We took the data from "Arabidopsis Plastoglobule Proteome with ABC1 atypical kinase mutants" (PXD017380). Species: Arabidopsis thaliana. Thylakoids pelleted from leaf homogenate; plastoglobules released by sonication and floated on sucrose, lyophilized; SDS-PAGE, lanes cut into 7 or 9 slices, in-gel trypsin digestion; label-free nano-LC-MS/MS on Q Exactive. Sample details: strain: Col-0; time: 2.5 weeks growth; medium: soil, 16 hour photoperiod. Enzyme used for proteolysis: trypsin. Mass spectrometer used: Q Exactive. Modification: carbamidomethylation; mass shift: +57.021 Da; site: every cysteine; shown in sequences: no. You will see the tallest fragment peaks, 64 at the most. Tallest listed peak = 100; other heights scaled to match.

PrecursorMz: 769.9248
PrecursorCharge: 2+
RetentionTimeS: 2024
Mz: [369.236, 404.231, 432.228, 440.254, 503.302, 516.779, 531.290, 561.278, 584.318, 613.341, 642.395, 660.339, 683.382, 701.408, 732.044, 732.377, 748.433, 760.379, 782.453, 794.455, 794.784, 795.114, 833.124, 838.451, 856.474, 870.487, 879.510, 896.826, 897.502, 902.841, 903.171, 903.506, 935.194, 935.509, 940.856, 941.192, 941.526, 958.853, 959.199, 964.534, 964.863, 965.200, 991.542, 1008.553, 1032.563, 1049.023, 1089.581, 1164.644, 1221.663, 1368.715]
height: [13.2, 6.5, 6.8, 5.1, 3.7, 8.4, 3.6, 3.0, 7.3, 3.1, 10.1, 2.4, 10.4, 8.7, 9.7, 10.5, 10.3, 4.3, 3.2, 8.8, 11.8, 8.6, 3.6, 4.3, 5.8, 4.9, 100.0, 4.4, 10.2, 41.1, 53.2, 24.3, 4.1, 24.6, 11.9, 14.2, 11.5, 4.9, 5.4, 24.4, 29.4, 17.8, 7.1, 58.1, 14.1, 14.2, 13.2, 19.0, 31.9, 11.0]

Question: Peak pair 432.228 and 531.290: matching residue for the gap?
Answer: It works out to 99.062, which fits valine (V) (residue mass 99.068).

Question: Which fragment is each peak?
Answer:
404.231,a_5
432.228,b_5
440.254,y_8^2
503.302,a_6
531.290,b_6
584.318,y_5
660.339,b_7
683.382,y_6
782.453,y_7
838.451,b_9-H2O
879.510,y_8
1008.553,y_9
1164.644,y_11
1221.663,y_12
1368.715,y_13

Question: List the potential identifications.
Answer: VAFGGVEPVVSQPPR - very strong, 99%

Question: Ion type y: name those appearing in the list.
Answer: y5, y6, y7, y8, y9, y11, y12 and y13.